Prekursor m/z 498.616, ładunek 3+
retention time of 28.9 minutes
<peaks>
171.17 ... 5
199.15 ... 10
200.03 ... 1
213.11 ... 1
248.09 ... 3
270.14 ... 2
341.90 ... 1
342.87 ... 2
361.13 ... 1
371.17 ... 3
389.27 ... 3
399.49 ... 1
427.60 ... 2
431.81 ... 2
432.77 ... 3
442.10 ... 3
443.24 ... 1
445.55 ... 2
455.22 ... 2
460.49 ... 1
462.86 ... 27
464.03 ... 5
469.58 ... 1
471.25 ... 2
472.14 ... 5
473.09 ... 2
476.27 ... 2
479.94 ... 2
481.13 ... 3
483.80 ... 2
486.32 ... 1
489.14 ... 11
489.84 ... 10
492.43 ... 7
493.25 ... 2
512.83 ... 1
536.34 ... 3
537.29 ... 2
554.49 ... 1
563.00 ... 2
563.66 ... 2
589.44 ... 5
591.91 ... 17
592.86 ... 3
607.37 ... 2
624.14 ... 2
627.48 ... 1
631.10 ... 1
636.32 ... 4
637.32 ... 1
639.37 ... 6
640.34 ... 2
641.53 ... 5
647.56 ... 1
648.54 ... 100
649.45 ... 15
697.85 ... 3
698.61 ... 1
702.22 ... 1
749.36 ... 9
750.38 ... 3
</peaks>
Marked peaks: 591.91 = y12²⁺; 648.54 = y13²⁺ +I; 697.85 = y14²⁺ +V; 199.15 = b2 +VV; 589.44 = b12²⁺; 171.17 = a2
Call: VVIGTVAGDLHDIGK
How sure: 99%
PTMs: none
Chemical formula: C66H112N18O21
Monoisotopic mass: 1492.8249 Da
Share of listed intensity explained: 43%
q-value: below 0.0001
Observed mass: 1492.826 Da
Residues whose order the peaks leave open: G4-D12, I13-K15

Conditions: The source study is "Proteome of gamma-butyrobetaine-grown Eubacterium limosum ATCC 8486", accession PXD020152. The sample material stems from Eubacterium limosum. Conditions of this sample: strain: ATCC 8486; genome: CP019962.1; material: cells; treatment: gamma-butyrobetaine as growth substrate; dose: 50 mM; medium: defined anaerobic low salt medium. Enzyme: trypsin. The measurements were made on Orbitrap Fusion. MS2 resolution: low (0.5 m/z tolerance).